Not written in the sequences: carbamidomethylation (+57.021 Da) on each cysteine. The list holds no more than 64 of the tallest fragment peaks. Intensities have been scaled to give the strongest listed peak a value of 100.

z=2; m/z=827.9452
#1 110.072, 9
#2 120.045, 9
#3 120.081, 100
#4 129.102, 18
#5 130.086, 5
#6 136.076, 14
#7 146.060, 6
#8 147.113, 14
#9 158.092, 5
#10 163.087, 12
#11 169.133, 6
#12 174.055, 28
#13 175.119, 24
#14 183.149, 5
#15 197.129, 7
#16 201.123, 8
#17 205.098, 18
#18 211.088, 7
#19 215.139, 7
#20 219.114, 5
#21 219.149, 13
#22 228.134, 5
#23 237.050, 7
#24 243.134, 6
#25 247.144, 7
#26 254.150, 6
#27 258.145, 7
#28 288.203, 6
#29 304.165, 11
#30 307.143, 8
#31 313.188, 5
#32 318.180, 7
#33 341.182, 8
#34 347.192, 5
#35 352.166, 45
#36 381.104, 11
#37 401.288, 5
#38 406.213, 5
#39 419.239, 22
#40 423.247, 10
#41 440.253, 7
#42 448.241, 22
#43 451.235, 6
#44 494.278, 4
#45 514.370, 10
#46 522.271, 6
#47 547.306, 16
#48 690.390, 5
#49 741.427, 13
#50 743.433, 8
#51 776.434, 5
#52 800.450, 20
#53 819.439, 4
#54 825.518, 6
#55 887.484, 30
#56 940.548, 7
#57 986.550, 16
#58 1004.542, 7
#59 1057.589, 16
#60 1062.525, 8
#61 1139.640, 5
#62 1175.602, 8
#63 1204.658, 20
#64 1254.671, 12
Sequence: FGFVFAVSGPVVTAEK
Conf.: very strong, 99%
Modified residues: none | Molecular formula: C80H119N17O21 | Calculated monoisotopic mass: 1653.8766 Da | Mass error: -0.5 ppm | Share of listed intensity explained: 58% | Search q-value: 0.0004 | Measured neutral mass: 1653.876 Da | Order taken from the database: F1-G2, P10-V11, A14-E15
Peak annotations:
imm(F): 120.081
b3: 352.166
y9: 887.484
y4: 448.241
y12: 1204.658
y8: 800.450
y1-H2O: 129.102
b2: 205.098
y11: 1057.589
y5: 547.306
y10: 986.550
y1: 147.113
FV-CO internal: 219.149
GFV internal: 304.165
VSGP internal: 341.182
y7: 743.433
VT internal: 201.123
VFA internal: 318.180
PV internal: 197.129
y2-H2O: 258.145
FV internal: 247.144
PV-CO internal: 169.133
b4: 451.235
GPV internal: 254.150
FA internal: 219.114
y1-NH3: 130.086
y3: 347.192
precursor-NH3 2+: 819.439

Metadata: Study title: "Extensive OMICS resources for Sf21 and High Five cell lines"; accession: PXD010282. Organisms in this study: Spodoptera frugiperda and Trichoplusia ni. Sample conditions: strain: Sf21; material: cells; extract: tryptic peptides, high pH reversed-phase prefractionated; method: MaxQuant Andromeda peak list, HCD FTMS. The protease used was trypsin. Fragment peaks have been charge-reduced to 1+ wherever their charge could be determined.